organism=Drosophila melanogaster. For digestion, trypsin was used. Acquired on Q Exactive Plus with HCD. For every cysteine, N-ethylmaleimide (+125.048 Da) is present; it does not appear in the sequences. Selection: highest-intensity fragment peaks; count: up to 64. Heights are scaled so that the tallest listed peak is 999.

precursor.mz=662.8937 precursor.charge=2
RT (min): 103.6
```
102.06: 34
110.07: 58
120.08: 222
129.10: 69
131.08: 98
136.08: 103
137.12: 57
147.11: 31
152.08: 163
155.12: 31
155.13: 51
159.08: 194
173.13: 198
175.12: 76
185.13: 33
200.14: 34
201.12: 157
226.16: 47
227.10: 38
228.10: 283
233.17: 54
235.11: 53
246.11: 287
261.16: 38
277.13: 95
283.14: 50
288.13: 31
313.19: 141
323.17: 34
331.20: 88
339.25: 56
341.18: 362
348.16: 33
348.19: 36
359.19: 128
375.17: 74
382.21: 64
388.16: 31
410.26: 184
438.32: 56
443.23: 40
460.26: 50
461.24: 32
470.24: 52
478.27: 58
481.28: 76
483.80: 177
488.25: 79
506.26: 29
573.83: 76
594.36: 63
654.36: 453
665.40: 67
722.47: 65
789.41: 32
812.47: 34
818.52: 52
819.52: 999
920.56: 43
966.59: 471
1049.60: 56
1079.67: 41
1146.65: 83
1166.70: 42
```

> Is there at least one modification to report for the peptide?
Yes, report a heavy SILAC label on K13.

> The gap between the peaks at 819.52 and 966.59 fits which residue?
Taking the difference yields 147.07, in agreement with phenylalanine (F), residue mass 147.07.

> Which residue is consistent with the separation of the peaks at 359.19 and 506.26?
Subtraction gives 147.07, which matches the residue mass of phenylalanine (F) (147.07).

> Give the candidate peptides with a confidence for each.
SASIFPGQVVLAK[Label:13C(6)15N(2)]
Estimated confidence: secure, 99%
Lower-ranked matches: none found

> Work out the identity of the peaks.
y1 = 155.13, y2 = 226.16, y3 = 339.25, y4 = 438.32, y7 = 722.47, y8 = 819.52, y8(2+) = 410.26, y9 = 966.59, y9(2+) = 483.80, y10 = 1079.67, y11 = 1166.70, b2 = 159.08, b3 = 246.11, b4 = 359.19, b5 = 506.26, y1-H2O = 137.12, b3-H2O = 228.10, b4-H2O = 341.18, b5-H2O = 488.25, a2 = 131.08, a4 = 331.20, a5 = 478.27, internal SI-CO = 173.13, internal LA = 185.13, internal SI = 201.12, internal IF-CO = 233.17, internal IF = 261.16, internal PGQ = 283.14, internal SIF = 348.19, internal PGQV = 382.21, internal PGQVV = 481.28, internal PGQVVL = 594.36, Imm-F = 120.08

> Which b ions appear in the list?
b2, b3, b4 and b5.

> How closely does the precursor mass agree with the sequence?
Expected m/z 662.8894; deviation +6.5 ppm.

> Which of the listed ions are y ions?
y1, y2, y3, y4, y7, y8, y9, y10 and y11.